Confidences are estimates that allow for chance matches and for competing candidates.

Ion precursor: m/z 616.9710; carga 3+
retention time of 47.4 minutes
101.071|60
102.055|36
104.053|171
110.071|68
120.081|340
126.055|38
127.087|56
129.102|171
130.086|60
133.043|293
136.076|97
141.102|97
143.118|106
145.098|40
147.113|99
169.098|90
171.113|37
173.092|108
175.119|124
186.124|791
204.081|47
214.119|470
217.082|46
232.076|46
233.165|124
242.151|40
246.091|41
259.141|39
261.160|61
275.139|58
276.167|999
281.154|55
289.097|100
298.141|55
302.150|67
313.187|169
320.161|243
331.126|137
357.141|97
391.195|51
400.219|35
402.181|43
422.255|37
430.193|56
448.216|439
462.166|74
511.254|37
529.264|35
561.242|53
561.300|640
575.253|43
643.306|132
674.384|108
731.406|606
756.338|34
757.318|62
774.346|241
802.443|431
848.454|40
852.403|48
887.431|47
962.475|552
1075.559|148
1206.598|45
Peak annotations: 175.119 = y1 | 276.167 = y2 | 391.195 = y3 | 448.216 = y4 | 561.300 = y5 | 281.154 = y5^2 | 674.384 = y6 | 731.406 = y7 | 802.443 = y8 | 962.475 = y9 | 1075.559 = y10 | 1206.598 = y11 | 214.119 = b2 | 313.187 = b3 | 400.219 = b4 | 529.264 = b5 | 643.306 = b6 | 774.346 = b7 | 887.431 = b8 | 259.141 = y2-NH3 | 511.254 = b5-H2O | 756.338 = b7-H2O | 757.318 = b7-NH3 | 186.124 = a2 | 143.118 = int(GI-CO) | 171.113 = int(GI) | 204.081 = int(C[+57.0215]A-CO) | 217.082 = int(SE) | 232.076 = int(C[+57.0215]A) | 242.151 = int(AGI) | 246.091 = int(NM) | 289.097 = int(C[+57.0215]AG) | 331.126 = int(SEN) | 402.181 = int(LC[+57.0215]AG) | 430.193 = int(VSEN) | 462.166 = int(SENM) | 102.055 = Imm-E | 104.053 = Imm-M | 133.043 = Imm-C(cam)
Sequence: NVVSENMLC[+57.0215]AGIIGDTR 99%
Mods: carbamidomethylation on C9
Calculated monoisotopic mass: 1847.8870 Da
Precursor error: +2.3 ppm
Matched intensity: 77%
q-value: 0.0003
Source protein: Vitamin K-dependent protein C (Proc, P33587)
Location: 378-394
Taxon: Mus musculus
Observed mass: 1847.891 Da
Stretches of unproven order: N1-V2

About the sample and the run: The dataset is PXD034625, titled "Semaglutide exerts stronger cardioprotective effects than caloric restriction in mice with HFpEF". Species sampled: Mus musculus. Aged female mice were fed a high-fat diet with angiotensin II infusion to model HFpEF, then treated with semaglutide, vehicle or pair feeding, and compared with chow controls. Left ventricle and plasma proteomes were measured. Conditions of this sample: material: blood plasma. Cleaved with trypsin. The peptide ions were fragmented by HCD.